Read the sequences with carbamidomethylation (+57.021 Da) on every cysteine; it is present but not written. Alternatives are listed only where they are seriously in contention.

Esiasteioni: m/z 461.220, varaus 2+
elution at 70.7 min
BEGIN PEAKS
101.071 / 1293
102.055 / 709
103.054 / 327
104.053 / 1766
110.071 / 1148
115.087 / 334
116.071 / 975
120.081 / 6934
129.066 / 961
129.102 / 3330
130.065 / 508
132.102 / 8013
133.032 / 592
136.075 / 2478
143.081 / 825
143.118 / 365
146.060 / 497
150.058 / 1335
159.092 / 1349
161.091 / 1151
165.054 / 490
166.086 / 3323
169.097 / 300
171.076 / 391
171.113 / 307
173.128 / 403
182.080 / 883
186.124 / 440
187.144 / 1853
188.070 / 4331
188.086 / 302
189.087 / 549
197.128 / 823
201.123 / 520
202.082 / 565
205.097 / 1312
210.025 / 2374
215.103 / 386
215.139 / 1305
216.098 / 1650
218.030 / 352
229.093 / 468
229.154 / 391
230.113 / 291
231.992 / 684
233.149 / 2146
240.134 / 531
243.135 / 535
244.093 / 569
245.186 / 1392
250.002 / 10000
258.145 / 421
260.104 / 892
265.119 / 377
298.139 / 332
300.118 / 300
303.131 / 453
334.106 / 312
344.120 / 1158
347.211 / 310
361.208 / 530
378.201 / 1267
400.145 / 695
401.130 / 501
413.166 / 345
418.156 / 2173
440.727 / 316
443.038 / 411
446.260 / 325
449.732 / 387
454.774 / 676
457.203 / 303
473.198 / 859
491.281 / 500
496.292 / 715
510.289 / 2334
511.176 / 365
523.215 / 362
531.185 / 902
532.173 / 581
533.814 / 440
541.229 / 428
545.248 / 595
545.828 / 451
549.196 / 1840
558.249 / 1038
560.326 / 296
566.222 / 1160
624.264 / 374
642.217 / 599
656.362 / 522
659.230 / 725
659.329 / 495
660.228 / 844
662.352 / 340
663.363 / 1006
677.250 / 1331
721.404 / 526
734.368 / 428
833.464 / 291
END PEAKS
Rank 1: TNSDMQIL (0.99)
Formula: C37H64N10O15S
Theoretical neutral mass: 920.4273 Da
Taxon: Homo sapiens
Measured neutral mass: 920.425 Da
Ion assignments: 132.102 (y1), 418.156 (b4), 549.196 (b5), 104.053 (imm M), 216.098 (b2), 245.186 (y2), 677.250 (b6), 101.071 (imm Q), 531.185 (b5-H2O), 660.228 (b6-NH3), 400.145 (b4-H2O), 532.173 (b5-NH3), 401.130 (b4-NH3), 303.131 (b3), 334.106 (int(SDM))

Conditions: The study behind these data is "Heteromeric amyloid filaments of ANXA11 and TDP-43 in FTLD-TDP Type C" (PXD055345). The sample was obtained from Homo sapiens. The sample: material: prefrontal cortex, sarkosyl-insoluble filament extract; clinical group: FTLD-TDP type C; extract: sarkosyl-insoluble, chymotrypsin digest; fraction: 1. The digest was prepared with chymotrypsin. MS/MS on Q Exactive Plus, fragmentation by HCD.